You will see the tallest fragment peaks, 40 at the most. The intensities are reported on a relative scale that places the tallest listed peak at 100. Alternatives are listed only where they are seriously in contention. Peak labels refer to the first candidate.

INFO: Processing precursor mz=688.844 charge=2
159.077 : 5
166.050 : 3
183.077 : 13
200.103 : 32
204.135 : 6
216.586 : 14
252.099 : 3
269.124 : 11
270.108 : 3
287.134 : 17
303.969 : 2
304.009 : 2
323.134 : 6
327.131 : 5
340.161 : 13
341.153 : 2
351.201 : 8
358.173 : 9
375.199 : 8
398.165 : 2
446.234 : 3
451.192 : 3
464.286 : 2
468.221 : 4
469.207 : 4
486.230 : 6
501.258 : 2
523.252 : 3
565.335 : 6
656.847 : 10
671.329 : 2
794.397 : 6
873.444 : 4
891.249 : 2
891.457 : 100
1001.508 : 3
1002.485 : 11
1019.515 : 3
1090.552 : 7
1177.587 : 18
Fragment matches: internal SA at 159.077, b2-NH3 at 183.077, b2 at 200.103, y2 at 204.135, b3-H2O at 269.124, b3-NH3 at 270.108, b3 at 287.134, internal PGGD at 327.131, b4-H2O at 340.161, y3 at 351.201, b4 at 358.173, y9²⁺ at 446.234, y4 at 464.286, b5-H2O at 468.221, b5-NH3 at 469.207, b5 at 486.230, y10-H2O²⁺ at 501.258, y5 at 565.335, y8 at 794.397, y9-H2O at 873.444, y9 at 891.457, y10-H2O at 1001.508, y10-NH3 at 1002.485, y10 at 1019.515, y11 at 1090.552, y12 at 1177.587
Interpretation: AQSAQPGGDTIFGK
Confidence: 99%
Chemical formula: C59H93N17O21 | Theoretical neutral mass: 1375.6732 Da

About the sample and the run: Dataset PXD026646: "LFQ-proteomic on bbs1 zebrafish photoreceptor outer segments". The sample was obtained from Danio rerio. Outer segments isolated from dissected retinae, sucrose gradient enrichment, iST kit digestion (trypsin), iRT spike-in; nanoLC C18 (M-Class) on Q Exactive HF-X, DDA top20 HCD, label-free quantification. The sample: material: photoreceptor outer segments (retina); genotype: bbs1 knockout; time: adult, 5 months; extract: sucrose gradient enriched outer segments. The proteins underwent trypsin digestion. Fragmentation | HCD.